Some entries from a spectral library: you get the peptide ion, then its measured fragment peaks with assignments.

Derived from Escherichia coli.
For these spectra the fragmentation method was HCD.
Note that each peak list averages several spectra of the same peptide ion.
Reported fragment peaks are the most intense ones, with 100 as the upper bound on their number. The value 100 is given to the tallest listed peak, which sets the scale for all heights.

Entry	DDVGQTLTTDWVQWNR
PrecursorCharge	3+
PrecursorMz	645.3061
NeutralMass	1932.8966
101.072:10 <imm. Q>
102.056:17
104.053:17
110.072:32
112.088:6 <imm. R-NH3>
120.081:42
129.103:48
130.066:100
130.087:19
131.082:17
136.076:27
143.118:8
147.113:26
155.082:22
157.134:11
158.093:8 <y1-NH3>
159.077:14
159.092:82 <imm. W>
169.061:7
169.098:8
169.134:8
170.061:7
171.113:7
172.072:10
173.092:33
173.129:11
175.119:51 <y1>
183.077:15
183.150:7
185.056:19
185.093:7
185.129:7
185.166:7
186.088:18
186.124:12
187.108:7
187.145:18
201.088:16
201.124:9
203.067:18 <a2>
209.104:7
211.145:7
212.104:8
227.176:8
228.135:8
231.062:37 <b2>
233.129:37
240.135:7
252.098:7
260.197:9
269.125:16 <int GQT-H2O>
270.109:18
274.119:8
285.157:10 <int VGQ>
287.135:15 <int GQT>
289.163:22 <y2>
293.149:7
295.141:9
300.119:6
302.114:7
302.808:8
322.187:12
330.129:13 <b3>
334.140:9
340.187:9
341.147:7
411.225:11
447.168:7
458.217:8 <y3-NH3>
464.193:27
475.242:43 <y3>
577.279:24
585.289:8 <y4-H2O>
586.275:13 <y4-NH3>
598.248:9 <b6-H2O>
603.301:82 <y4>
616.260:10 <b6>
673.370:8
678.325:50
702.370:43 <y5>
731.350:10
749.362:65
759.404:15
769.421:7
841.463:16
842.471:32
862.392:11
880.403:58
886.435:12
888.449:25 <y6>
927.497:12
954.545:7
993.485:9
994.490:11
1001.463:7
1003.474:16 <y7>
1058.593:9
1080.519:17
1104.521:12 <y8>
1205.573:21 <y9>
Est. probability: 99%

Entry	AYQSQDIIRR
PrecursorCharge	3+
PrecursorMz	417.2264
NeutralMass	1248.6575
101.072:14 <imm. Q>
102.056:3
104.053:2
105.066:3
110.072:15
112.087:5 <imm. R-NH3>
115.087:4
116.071:2
119.049:3
120.081:12
126.055:2
129.066:2
129.103:23
130.087:8
136.076:100 <imm. Y>
147.044:2
147.113:11
157.109:2 <y1-H2O>
158.093:3 <y1-NH3>
170.093:1
171.077:3
175.119:31 <y1>
181.061:2
181.097:4
183.150:2
188.103:1
197.129:6
198.088:3
199.072:3
199.108:2
199.181:3
201.124:7
207.113:52 <a2>
215.139:2
225.099:4
235.108:6 <b2>
246.182:3
279.198:19 <y4 2+>
288.203:4
292.130:2 <int YQ>
309.120:2
314.195:3 <y2-NH3>
327.131:2
331.125:2 <int SQD>
331.220:1 <y2>
333.189:8
336.712:3 <y5 2+>
392.228:3 <y6-NH3 2+>
400.741:4 <y6 2+>
427.279:6 <y3-NH3>
435.251:1 <y7-H2O 2+>
441.173:2
442.157:4
444.257:37 <y7 2+>
490.276:2
490.768:8
499.281:21 <y8-H2O 2+>
499.775:42 <y8-NH3 2+>
508.286:38 <y8 2+>
540.362:3 <y4-NH3>
557.389:4 <y4>
572.801:2
589.820:10 <y9 2+>
655.389:5 <y5-NH3>
672.417:2 <y5>
713.395:2
731.407:2
783.449:2 <y6-NH3>
841.454:2
842.445:2
870.481:2 <y7-NH3>
Est. probability: 99%

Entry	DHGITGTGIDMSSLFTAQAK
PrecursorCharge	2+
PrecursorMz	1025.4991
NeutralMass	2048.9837
147.113:18 <y1>
175.119:36
185.128:9
187.071:9
197.128:10
200.140:8 <y2-H2O>
201.123:10 <y2-NH3>
210.026:21
213.087:11
215.139:23
218.150:10 <y2>
228.135:12
229.119:9
242.150:11
243.133:18
244.165:13
253.093:44 <b2>
258.108:10
262.118:11
288.203:12
310.115:49 <b3>
314.172:10
359.193:23
395.203:16 <a4>
417.246:11 <y4>
423.198:26 <b4>
445.281:13
460.240:15
518.296:15 <y5>
524.244:13 <b5>
567.355:22
630.311:16
684.340:11
745.423:43
773.285:16
773.409:8
801.398:12
836.405:9
844.497:25
847.422:16
850.428:17
851.413:18
866.432:10
883.953:10
884.458:14
915.534:28
934.464:11
939.453:10
952.509:14 <y9>
968.478:19
978.523:13
983.977:15
991.023:9
991.529:14
992.985:100
1007.497:15
1008.492:27
1016.502:27 <prec-H2O 2+>
1020.499:21
1028.621:16
1035.544:18
1046.535:11
1047.531:13
1050.529:10
1083.565:18 <y10>
1091.543:28
1143.638:39
1153.623:26
1155.607:10
1162.243:22
1162.569:39
1162.889:32
1163.215:20
1167.586:47
1172.602:14
1176.573:10
1178.597:13
1185.549:11
1198.576:20 <y11>
1214.677:57
1216.653:15
1221.592:16
1222.612:12
1238.592:22
1251.621:18
1255.619:8
1256.616:8
1264.655:10
1266.628:16
1303.812:15
1304.812:15
1327.769:21
1368.679:17 <y13>
1418.761:25
1428.803:21
1453.689:18
1469.738:11 <y14>
1526.761:17 <y15>
1627.808:24 <y16>
1798.916:11
Est. probability: 99%

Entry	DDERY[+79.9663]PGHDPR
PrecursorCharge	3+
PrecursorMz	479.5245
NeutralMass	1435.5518
102.055:2 <imm. E>
110.072:26 <imm. H>
112.051:24
112.087:2 <imm. R-NH3>
115.087:2
129.102:4
130.086:1
136.062:97
140.082:2
147.113:2
152.057:18
158.092:2 <y1-NH3>
159.077:2
167.044:2
167.093:1
175.119:17 <y1>
181.108:1
185.056:4
203.066:3 <a2>
216.042:3 <imm. Y(ph)>
216.088:23
231.061:3 <b2>
253.093:10 <int HD>
254.161:3 <y2-H2O>
255.145:5 <y2-NH3>
262.632:4 <y4 2+>
272.172:100 <y2>
275.077:1
307.032:2
310.114:1 <int GHD>
314.064:1
330.060:2
332.075:4
348.070:4
387.657:4
394.091:1
396.663:3
396.836:2
401.655:1
402.840:3 <y9 3+>
410.660:1
412.041:2
428.036:1
454.176:3
459.168:7
468.174:6
492.068:2
502.684:2
511.690:15
516.205:4 <b4>
516.682:1 <b8-H2O 2+>
524.257:1 <y4>
525.687:7 <b8 2+>
529.180:2 <int ERY[+79.9663]>
543.217:1
547.208:1
565.683:1
574.195:4 <b9-H2O 2+>
581.279:2 <y5>
583.201:15 <b9 2+>
665.244:2
683.254:2
731.239:2 <a5>
759.234:6 <b5>
806.296:1
885.312:2 <a7>
913.308:8 <b7>
917.328:1
Est. probability: 99%